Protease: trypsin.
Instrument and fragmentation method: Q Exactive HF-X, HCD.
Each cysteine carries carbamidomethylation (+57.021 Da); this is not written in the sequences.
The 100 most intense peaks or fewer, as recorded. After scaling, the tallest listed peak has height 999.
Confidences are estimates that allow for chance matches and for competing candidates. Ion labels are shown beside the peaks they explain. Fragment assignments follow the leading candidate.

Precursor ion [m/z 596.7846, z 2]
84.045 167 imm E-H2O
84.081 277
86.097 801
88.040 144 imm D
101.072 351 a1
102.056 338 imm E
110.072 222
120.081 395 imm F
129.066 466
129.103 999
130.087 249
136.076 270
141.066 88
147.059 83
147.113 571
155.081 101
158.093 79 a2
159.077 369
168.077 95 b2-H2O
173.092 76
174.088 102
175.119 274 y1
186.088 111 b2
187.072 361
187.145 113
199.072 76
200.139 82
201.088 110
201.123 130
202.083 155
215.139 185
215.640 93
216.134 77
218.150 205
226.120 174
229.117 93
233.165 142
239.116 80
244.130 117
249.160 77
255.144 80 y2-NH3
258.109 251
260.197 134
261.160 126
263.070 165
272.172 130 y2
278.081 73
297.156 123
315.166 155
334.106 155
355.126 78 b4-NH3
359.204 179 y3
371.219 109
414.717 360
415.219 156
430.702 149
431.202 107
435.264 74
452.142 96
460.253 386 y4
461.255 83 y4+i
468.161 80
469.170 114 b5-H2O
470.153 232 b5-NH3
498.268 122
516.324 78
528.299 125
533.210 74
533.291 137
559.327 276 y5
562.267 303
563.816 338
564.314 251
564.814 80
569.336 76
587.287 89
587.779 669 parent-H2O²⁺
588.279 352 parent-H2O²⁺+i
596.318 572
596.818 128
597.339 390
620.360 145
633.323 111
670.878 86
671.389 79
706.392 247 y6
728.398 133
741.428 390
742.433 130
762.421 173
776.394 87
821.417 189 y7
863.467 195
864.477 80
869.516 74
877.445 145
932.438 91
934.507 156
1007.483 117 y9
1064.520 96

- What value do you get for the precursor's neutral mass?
  1191.555 Da, the result of (m/z minus 1.00728) times 2.

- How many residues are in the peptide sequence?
  Its length is 11 residues.

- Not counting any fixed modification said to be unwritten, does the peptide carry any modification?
  No modification to report.

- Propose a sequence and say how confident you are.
  QGGEDFVTSPR
Reliability: near certain
Likely interfering peptide: NSLTTLPM[Oxidation]GGGK, 2+, precursor 596.31. Ions: 147.11: y1; 202.08: b2; 315.17: b3; 562.27: y6; 776.39: y8; 877.45: y9